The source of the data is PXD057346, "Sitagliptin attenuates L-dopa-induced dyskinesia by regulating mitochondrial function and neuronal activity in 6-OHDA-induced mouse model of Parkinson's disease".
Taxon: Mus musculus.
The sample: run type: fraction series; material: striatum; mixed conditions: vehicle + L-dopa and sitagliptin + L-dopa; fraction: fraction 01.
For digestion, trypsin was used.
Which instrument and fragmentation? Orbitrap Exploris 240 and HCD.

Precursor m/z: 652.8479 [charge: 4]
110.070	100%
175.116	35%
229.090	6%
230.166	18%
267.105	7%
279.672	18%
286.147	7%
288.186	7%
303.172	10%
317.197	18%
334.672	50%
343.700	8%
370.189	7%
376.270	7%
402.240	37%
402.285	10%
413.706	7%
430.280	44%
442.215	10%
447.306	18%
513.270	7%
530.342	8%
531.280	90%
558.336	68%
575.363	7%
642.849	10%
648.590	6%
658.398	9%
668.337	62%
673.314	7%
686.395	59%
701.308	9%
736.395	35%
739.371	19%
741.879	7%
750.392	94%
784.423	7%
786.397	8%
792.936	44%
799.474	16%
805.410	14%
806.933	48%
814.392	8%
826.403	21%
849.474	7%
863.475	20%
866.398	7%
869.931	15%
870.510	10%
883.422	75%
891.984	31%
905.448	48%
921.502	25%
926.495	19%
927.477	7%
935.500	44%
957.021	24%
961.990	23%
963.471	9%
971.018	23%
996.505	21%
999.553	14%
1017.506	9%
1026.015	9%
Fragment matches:
  110.070 immonium H
  175.116 y(1)
  230.166 whole tag
  267.105 internal HE
  286.147 y(2)-NH3
  303.172 y(2)
  317.197 b(1)
  334.672 y(5)²⁺
  370.189 y(6)²⁺
  402.240 y(3)
  402.285 a(2)
  413.706 y(7)²⁺
  430.280 b(2)
  442.215 y(8)²⁺
  513.270 y(4)-H2O
  530.342 a(3)
  531.280 y(4)
  558.336 b(3)
  642.849 b(9)²⁺
  648.590 p-NH3⁴⁺
  658.398 a(4)
  668.337 y(5)
  686.395 b(4)
  739.371 y(6)
  741.879 b(11)-NH3²⁺
  750.392 b(11)²⁺
  799.474 b(5)
  805.410 y(14)²⁺
  806.933 b(12)²⁺
  826.403 y(7)
  863.475 b(13)²⁺
  866.398 y(8)-NH3
  869.931 y(15)²⁺
  870.510 b(6)
  883.422 y(8)
  891.984 b(14)²⁺
  905.448 y(16)²⁺
  926.495 b(15)-H2O²⁺
  935.500 b(15)²⁺
  961.990 y(17)²⁺
  971.018 b(16)²⁺
  996.505 y(9)
  999.553 b(7)
  1017.506 y(18)-NH3²⁺
  1026.015 y(18)²⁺
Possible peptides:
1. (+229.16)-SLQQLAEERSQLLGSAHEVQR, 99%
Chemical formula: C107[13C]4H187N34[15N]O37
Calculated mass: 2607.3932 Da
Mass error: -11.7 ppm
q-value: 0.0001